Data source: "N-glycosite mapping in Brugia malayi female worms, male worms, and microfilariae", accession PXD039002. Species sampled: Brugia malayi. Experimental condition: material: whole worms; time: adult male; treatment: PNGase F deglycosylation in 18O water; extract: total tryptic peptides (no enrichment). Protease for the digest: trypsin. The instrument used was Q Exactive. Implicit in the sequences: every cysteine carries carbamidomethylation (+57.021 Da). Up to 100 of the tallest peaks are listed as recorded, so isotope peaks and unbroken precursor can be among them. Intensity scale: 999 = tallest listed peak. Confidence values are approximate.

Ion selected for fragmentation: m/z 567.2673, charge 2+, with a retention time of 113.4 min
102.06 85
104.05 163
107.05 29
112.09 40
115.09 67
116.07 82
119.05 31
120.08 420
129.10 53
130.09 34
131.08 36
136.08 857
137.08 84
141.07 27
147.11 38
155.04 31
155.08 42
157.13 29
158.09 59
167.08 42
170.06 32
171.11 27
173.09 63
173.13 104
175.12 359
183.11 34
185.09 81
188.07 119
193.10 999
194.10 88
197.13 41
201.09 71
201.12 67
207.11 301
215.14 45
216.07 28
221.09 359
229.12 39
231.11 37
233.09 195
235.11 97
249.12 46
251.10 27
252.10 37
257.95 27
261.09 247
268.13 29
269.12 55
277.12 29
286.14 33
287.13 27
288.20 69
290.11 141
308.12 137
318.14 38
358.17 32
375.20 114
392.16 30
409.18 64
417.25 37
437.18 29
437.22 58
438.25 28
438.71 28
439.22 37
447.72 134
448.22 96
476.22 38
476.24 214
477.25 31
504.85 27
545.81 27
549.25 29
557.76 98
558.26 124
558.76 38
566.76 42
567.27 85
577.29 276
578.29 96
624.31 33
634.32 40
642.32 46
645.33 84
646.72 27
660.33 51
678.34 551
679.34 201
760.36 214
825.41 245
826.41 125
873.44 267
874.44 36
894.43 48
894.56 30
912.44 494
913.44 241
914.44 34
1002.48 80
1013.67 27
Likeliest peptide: MEIDNNELR
Certainty: 95%
Calculated mass: 1132.5183 Da; Precursor mass error: +1.6 ppm; Backbone bonds with an ion: 7 of 8; Protein match: Prion-like-, putative (Bma-ketn-1, A0A4E9FQM8); Position in protein: 868-876; Organism: Brugia malayi; Order not fixed by the main ion series: none
Assignments: 102.06 [imm E] | 104.05 [imm M] | 112.09 [imm R-NH3] | 158.09 [y1-NH3] | 175.12 [y1] | 233.09 [a2] | 261.09 [b2] | 288.20 [y2] | 417.25 [y3] | 437.22 [y7²⁺] | 558.26 [precursor-H2O²⁺] | 567.27 [precursor²⁺] | 645.33 [y5] | 760.36 [y6] | 873.44 [y7] | 874.44 [y7 M+1] | 1002.48 [y8]
Apparently also in the isolation window: GYSFTTTAER [z=2] - 221.09 [b2] | 308.12 [b3] | 375.20 [y3] | 476.24 [y4] | 577.29 [y5] | 678.34 [y6] | 825.41 [y7] | 912.44 [y8]